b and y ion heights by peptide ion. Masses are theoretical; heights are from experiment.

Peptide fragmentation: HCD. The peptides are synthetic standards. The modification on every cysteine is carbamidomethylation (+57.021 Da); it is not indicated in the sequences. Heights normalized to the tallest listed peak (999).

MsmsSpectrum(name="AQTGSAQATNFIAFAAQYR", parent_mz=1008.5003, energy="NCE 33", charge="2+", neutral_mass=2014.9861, ions=[(175.119, 322, "y1"), (200.103, 601, "b2"), (301.151, 170, "b3"), (338.182, 172, "y2"), (358.172, 106, "b4"), (445.204, 215, "b5"), (466.241, 252, "y3"), (516.241, 269, "b6"), (537.278, 407, "y4"), (608.315, 579, "y5"), (644.300, 154, "b7"), (715.337, 95, "b8"), (755.383, 443, "y6"), (826.421, 999, "y7"), (939.505, 555, "y8"), (1077.496, 80, "b11"), (1086.573, 463, "y9"), (1200.616, 432, "y10"), (1301.664, 838, "y11"), (1372.701, 771, "y12"), (1500.759, 389, "y13"), (1571.797, 228, "y14"), (1658.828, 113, "y15"), (1715.850, 96, "y16"), (1816.898, 92, "y17")])

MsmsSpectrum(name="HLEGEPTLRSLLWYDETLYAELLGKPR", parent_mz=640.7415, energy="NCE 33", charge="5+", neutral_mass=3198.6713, ions=[(175.119, 34, "y1"), (229.148, 6, "y4 2+"), (251.150, 504, "b2"), (272.172, 270, "y2"), (285.690, 24, "y5 2+"), (342.232, 43, "y6 2+"), (345.186, 6, "b9 3+"), (349.538, 6, "y9 3+"), (380.193, 65, "b3"), (387.233, 11, "y10 3+"), (400.267, 84, "y3"), (406.753, 57, "y7 2+"), (437.214, 42, "b4"), (442.272, 205, "y8 2+"), (457.288, 532, "y4"), (511.612, 17, "b13 3+"), (517.275, 30, "b9 2+"), (523.803, 500, "y9 2+"), (556.626, 9, "y14 3+"), (560.791, 84, "b10 2+"), (566.257, 192, "b5"), (570.372, 312, "y5"), (580.345, 216, "y10 2+"), (617.333, 417, "b11 2+"), (630.869, 238, "y11 2+"), (673.875, 999, "b12 2+"), (683.456, 188, "y6"), (695.390, 147, "y12 2+"), (752.904, 416, "y13 2+"), (766.915, 393, "b13 2+"), (812.499, 184, "y7"), (834.436, 104, "y14 2+"), (848.446, 59, "b14 2+"), (877.441, 10, "b8"), (877.443, 10, "b22 3+"), (883.536, 282, "y8"), (905.960, 93, "b15 2+"), (970.481, 44, "b16 2+"), (1021.005, 13, "b17 2+"), (1046.599, 237, "y9"), (1159.683, 34, "y10"), (1233.659, 11, "b11"), (1260.731, 21, "y11"), (1346.743, 48, "b12")])

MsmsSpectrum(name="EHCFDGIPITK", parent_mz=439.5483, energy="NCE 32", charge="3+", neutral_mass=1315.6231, ions=[(147.113, 93, "y1"), (229.652, 482, "y4 2+"), (248.160, 625, "y2"), (267.109, 169, "b2"), (345.121, 7, "b5 2+"), (361.245, 148, "y3"), (373.632, 6, "b6 2+"), (427.139, 166, "b3"), (458.297, 999, "y4"), (571.381, 10, "y5"), (574.208, 34, "b4"), (628.403, 37, "y6"), (689.235, 30, "b5"), (743.430, 6, "y7"), (746.256, 392, "b6"), (859.340, 20, "b7")])

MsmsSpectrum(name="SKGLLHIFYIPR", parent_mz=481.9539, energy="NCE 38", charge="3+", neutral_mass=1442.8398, ions=[(175.119, 100, "y1"), (216.134, 55, "b2"), (250.166, 5, "b5 2+"), (272.172, 256, "y2"), (318.695, 58, "b6 2+"), (385.256, 98, "y3"), (386.240, 23, "b4"), (473.269, 146, "y7 2+"), (499.324, 58, "b5"), (529.811, 21, "y8 2+"), (530.303, 30, "b9 2+"), (548.319, 377, "y4"), (614.864, 47, "y10 2+"), (636.383, 138, "b6"), (695.388, 999, "y5"), (808.472, 560, "y6"), (945.531, 201, "y7"), (1058.615, 37, "y8"), (1059.599, 18, "b9")])

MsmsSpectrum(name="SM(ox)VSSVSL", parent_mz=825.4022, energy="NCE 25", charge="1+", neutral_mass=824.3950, ions=[(334.143, 136, "b3"), (421.175, 372, "b4"), (508.207, 125, "b5"), (591.335, 416, "y6"), (607.276, 999, "b6"), (694.308, 557, "b7")])

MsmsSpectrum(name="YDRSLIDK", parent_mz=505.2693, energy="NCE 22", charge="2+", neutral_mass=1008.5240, ions=[(147.113, 755, "y1"), (262.140, 667, "y2"), (279.098, 32, "b2"), (366.224, 823, "y6 2+"), (375.224, 99, "y3"), (423.738, 34, "y7 2+"), (432.217, 179, "b7 2+"), (435.199, 43, "b3"), (522.231, 31, "b4"), (575.340, 49, "y5"), (635.315, 155, "b5"), (748.399, 696, "b6"), (863.426, 999, "b7")])